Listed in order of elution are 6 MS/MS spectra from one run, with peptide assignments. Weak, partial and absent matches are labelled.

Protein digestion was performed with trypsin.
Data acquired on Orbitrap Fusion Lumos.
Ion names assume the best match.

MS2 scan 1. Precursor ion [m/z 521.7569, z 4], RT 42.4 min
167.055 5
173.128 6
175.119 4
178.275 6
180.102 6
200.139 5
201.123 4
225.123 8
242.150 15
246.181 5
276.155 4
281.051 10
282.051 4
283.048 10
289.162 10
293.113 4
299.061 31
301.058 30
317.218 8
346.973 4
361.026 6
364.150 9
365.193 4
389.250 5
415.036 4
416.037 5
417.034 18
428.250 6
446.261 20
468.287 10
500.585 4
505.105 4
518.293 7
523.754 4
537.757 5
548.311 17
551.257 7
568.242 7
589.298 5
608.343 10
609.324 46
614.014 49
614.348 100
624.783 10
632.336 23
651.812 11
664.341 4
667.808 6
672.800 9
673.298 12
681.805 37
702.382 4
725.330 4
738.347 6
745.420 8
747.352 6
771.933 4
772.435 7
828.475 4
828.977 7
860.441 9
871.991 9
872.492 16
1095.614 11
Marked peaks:
y2 +VK 246.181
y3 +A 317.218
y4 +E 446.261
y5 +Y 609.324
b3 +NLH 365.193
b5 +DA 551.257
b6 +L 664.341
b10^2 523.754
b12^2 +SN[Deamidated] 624.783
b13^2 +N 681.805
b14^2 +I 738.347
y4-18 428.250
b13-18^2 672.800
b13-17^2 673.298
a2 200.139
YEA internal 364.150
Shortlist: {"NLHDALSGHTSN[Deamidated]NIYEAVK": 0.80, "NLHDALSGHTSNN[Deamidated]IYEAVK": 0.15}
Neutral mass: 2082.998 Da

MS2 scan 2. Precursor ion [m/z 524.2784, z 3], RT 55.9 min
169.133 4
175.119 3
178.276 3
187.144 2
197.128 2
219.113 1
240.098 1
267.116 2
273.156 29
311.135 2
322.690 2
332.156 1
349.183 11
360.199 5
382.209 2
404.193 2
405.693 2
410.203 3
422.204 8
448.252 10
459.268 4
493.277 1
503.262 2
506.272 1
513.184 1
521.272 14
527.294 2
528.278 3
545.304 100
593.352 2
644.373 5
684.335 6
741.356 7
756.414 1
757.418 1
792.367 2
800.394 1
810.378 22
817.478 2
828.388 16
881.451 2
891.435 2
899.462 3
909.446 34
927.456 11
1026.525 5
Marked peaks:
y1 +R 175.119
y3 +SS 349.183
y4 +V 448.252
y5 +P 545.304
y5^2 273.156
y6 +V 644.373
y6^2 322.690
b3 +[Acetyl]-ELH 422.204
b4 +V 521.272
b5 +Y 684.335
b6 +G 741.356
b7 +S 828.388
b8 +V 927.456
b9 +V 1026.525
y3-17 332.156
y5-18 527.294
y5-17 528.278
b3-18 404.193
b4-18 503.262
b7-18 810.378
b7-18^2 405.693
b8-18 909.446
a4 493.277
a7 800.394
a8 899.462
VP-28 internal 169.133
VP internal 197.128
Shortlist: {"[Acetyl]-ELHVYGSVVPVSSR": 0.85}
Formula: C70H111N19O22
Monoisotopic mass: 1569.8151 Da
Cleavages seen: 10 of 13
Neutral mass: 1569.813 Da

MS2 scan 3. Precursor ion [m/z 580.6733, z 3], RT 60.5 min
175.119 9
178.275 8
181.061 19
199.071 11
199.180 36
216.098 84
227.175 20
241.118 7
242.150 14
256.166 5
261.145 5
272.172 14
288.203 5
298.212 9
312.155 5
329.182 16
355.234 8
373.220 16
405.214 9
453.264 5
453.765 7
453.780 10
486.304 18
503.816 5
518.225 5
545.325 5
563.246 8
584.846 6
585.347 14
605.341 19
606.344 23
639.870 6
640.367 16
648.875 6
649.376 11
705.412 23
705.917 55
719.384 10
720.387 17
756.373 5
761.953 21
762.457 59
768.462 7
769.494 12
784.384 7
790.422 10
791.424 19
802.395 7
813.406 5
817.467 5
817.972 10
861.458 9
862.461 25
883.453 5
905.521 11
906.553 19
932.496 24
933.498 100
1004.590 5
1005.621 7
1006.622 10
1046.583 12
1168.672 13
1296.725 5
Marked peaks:
y1 +R 175.119
y9 1168.672
y9^2 584.846
y10 +Q 1296.725
y10^2 648.875
y11^2 +L 705.412
y12^2 +L 761.953
b2 +SQ 216.098
b3 +L 329.182
y10-18^2 639.870
y10-17^2 640.367
y13-17^2 817.467
b2-17 199.071
b3-17 312.155
QLL internal 355.234
y9^2 M+1 585.347
y10^2 M+1 649.376
y11^2 M+1 705.917
y12^2 M+1 762.457
y13-17^2 M+1 817.972
Shortlist: {"SQLLQLRTQRPLER at M+2": 0.40}
Neutral mass: 1738.998 Da (M+2 peak)

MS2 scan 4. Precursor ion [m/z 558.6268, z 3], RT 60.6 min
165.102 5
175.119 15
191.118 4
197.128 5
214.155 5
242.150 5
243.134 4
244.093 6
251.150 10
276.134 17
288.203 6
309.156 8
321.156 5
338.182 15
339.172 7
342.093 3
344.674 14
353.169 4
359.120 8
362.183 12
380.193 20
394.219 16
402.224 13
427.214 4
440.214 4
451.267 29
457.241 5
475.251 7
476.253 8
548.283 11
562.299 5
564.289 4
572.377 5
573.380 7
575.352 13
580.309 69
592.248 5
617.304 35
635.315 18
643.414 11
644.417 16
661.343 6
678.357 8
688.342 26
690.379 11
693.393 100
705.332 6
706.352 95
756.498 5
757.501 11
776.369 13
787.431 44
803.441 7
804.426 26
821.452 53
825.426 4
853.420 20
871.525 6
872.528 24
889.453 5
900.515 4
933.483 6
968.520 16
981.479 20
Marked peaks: no ion series assigned
Shortlist: unknown
Neutral mass: 1672.859 Da

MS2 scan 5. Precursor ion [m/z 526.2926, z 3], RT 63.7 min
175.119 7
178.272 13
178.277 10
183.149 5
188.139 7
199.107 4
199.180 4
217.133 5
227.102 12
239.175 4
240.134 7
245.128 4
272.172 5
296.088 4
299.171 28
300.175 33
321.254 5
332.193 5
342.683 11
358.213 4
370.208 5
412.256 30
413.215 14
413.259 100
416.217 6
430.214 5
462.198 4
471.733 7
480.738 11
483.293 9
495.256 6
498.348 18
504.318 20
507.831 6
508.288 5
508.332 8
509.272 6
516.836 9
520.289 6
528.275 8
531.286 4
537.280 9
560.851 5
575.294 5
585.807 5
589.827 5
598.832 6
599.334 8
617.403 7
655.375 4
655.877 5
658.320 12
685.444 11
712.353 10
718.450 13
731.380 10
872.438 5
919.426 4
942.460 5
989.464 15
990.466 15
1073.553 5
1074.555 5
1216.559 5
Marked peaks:
y4 504.318
y5 +L 617.403
y6 +T 718.450
y10^2 598.832
y11^2 +L 655.375
b6 575.294
b7 +H 712.353
b8^2 +F 430.214
b9^2 +T 480.738
b10 +L 1073.553
b10^2 537.280
b11^2 +P 585.807
y10-18^2 589.827
b9-18 942.460
b9-18^2 471.733
b10-18^2 528.275
a3 240.134
p-18^3 520.289
LPF internal 358.213
y10^2 M+1 599.334
y11^2 M+1 655.877
b10 M+1 1074.555
Shortlist: {"N[Ammonia-loss]GLLHGHFTLPFLK": 0.70}
Neutral mass: 1575.856 Da

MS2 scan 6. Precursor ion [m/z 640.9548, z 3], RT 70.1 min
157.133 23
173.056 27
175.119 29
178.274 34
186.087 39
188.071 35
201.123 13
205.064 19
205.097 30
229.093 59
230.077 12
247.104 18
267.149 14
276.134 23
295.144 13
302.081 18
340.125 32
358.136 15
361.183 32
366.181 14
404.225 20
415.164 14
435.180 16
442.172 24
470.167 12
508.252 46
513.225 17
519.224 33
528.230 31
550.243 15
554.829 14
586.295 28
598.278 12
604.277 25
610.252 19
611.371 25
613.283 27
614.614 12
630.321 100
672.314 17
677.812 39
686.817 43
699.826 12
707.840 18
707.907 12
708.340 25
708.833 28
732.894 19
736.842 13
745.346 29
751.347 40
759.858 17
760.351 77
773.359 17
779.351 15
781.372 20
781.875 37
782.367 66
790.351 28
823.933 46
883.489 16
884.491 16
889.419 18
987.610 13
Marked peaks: no ion series assigned
Shortlist: not identified
Neutral mass: 1919.843 Da